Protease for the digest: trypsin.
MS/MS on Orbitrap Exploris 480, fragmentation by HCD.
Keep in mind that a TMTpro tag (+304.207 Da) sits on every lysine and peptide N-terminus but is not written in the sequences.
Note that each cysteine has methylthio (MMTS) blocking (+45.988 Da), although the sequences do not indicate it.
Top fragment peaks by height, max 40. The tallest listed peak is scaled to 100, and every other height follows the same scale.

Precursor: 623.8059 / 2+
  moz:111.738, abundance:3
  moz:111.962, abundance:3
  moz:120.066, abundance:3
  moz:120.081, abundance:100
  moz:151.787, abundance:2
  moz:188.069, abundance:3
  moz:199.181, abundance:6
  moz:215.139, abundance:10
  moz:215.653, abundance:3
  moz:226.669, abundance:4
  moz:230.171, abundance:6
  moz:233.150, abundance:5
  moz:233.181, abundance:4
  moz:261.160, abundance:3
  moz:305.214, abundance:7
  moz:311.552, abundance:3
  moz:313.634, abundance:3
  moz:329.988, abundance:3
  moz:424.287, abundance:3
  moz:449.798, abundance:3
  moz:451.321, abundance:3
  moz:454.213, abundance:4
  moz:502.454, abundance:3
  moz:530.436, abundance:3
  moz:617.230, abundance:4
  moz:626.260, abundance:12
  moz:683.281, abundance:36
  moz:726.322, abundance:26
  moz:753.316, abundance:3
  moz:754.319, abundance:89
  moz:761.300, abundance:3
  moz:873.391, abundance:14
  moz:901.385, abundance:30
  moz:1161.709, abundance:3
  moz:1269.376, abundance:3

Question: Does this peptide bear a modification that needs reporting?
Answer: No modifications to list.

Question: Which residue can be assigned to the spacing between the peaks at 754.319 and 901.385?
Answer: The two peaks differ by 147.066; this matches phenylalanine (F), residue mass 147.068.

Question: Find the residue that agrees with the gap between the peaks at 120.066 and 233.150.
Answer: The two peaks differ by 113.084; this matches leucine or isoleucine (L/I), residue mass 113.084.

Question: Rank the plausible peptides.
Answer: CGDGAFLLT (confidence 99%)

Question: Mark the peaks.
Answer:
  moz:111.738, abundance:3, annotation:n/a
  moz:111.962, abundance:3, annotation:n/a
  moz:120.066, abundance:3, annotation:y1
  moz:120.081, abundance:100, annotation:imm. F
  moz:151.787, abundance:2, annotation:n/a
  moz:188.069, abundance:3, annotation:n/a
  moz:199.181, abundance:6, annotation:n/a
  moz:215.139, abundance:10, annotation:y2-H2O
  moz:215.653, abundance:3, annotation:n/a
  moz:226.669, abundance:4, annotation:n/a
  moz:230.171, abundance:6, annotation:n/a
  moz:233.150, abundance:5, annotation:y2
  moz:233.181, abundance:4, annotation:n/a
  moz:261.160, abundance:3, annotation:int(FL)
  moz:305.214, abundance:7, annotation:whole tag
  moz:311.552, abundance:3, annotation:n/a
  moz:313.634, abundance:3, annotation:n/a
  moz:329.988, abundance:3, annotation:n/a
  moz:424.287, abundance:3, annotation:n/a
  moz:449.798, abundance:3, annotation:n/a
  moz:451.321, abundance:3, annotation:n/a
  moz:454.213, abundance:4, annotation:b1
  moz:502.454, abundance:3, annotation:n/a
  moz:530.436, abundance:3, annotation:n/a
  moz:617.230, abundance:4, annotation:n/a
  moz:626.260, abundance:12, annotation:b3
  moz:683.281, abundance:36, annotation:b4
  moz:726.322, abundance:26, annotation:a5
  moz:753.316, abundance:3, annotation:n/a
  moz:754.319, abundance:89, annotation:b5
  moz:761.300, abundance:3, annotation:n/a
  moz:873.391, abundance:14, annotation:a6
  moz:901.385, abundance:30, annotation:b6
  moz:1161.709, abundance:3, annotation:n/a
  moz:1269.376, abundance:3, annotation:n/a

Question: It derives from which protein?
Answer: Paraspeckle component 1 (PSPC1, Q8WXF1), residues 216 to 224.

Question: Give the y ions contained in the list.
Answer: y1 and y2.

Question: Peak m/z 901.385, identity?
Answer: Assignment for m/z 901.385: b6, i.e. the first 6 residues (CGDGAF), charge 1+.

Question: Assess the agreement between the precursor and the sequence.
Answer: Error -6.9 ppm vs. calculated m/z 623.8102.